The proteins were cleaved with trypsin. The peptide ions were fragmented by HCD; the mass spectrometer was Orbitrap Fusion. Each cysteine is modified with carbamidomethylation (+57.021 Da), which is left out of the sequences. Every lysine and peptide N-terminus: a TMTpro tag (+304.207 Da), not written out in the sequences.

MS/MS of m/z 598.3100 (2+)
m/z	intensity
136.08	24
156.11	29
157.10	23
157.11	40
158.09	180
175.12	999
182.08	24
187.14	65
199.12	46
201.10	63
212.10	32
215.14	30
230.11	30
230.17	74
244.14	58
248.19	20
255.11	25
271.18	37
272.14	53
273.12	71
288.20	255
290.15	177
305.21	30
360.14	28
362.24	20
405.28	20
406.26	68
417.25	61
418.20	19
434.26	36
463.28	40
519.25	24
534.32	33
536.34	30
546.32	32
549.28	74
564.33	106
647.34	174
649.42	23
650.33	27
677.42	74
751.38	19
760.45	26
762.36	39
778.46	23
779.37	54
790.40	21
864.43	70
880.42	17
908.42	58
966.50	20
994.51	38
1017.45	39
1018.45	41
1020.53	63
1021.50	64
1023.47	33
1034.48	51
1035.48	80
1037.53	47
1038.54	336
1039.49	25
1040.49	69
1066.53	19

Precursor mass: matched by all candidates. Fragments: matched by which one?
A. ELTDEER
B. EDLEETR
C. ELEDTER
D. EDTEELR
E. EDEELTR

D
Tally of matched b and y ions: 4 for A, 6 for B, 4 for C, 11 for D and 6 for E.

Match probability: 98%
Ions assigned:
* 175.12 = y1
* 288.20 = y2
* 158.09 = y1-NH3
* 647.34 = y5
* 549.28 = b2
* 406.26 = a1
* 1021.50 = b6
* 417.25 = y3
* 908.42 = b5
* 779.37 = b4
* 157.11 = y1-H2O
* 762.36 = y6
* 271.18 = y2-NH3
* 434.26 = b1
* 305.21 = tag ion
* 360.14 = int(TEE)
* 650.33 = b3
* 751.38 = a4
* 880.42 = a5